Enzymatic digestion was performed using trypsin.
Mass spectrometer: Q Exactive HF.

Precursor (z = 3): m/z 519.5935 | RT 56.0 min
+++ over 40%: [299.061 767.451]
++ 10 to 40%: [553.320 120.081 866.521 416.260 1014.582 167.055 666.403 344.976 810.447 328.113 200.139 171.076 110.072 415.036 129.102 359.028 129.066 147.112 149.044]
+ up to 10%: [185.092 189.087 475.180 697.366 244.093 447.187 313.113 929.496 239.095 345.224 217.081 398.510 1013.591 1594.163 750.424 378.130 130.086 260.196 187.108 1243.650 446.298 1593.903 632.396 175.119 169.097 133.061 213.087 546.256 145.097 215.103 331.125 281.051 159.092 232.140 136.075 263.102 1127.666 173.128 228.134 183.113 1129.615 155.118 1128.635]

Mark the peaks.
[(175.119, "y_1"), (232.140, "y_2"), (345.224, "y_3"), (416.260, "y_4"), (553.320, "y_5"), (666.403, "y_6"), (767.451, "y_7"), (866.521, "y_8"), (1013.591, "y_9"), (1243.650, "y_11"), (217.081, "b_2"), (750.424, "y_7-NH3"), (189.087, "a_2"), (328.113, "int. DPD"), (378.130, "int. DDF"), (475.180, "int. PDDF"), (110.072, "H immonium"), (120.081, "F immonium")]

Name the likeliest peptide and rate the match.
TDPDDFVTLHALGR
Chance of being right: 99%
Runners-up: nothing close

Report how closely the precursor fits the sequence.
m/z (calc) = 519.5950; error = -2.8 ppm.

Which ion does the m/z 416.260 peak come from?
m/z 416.260 corresponds to y_4, i.e. the last 4 residues (ALGR), charge 1+.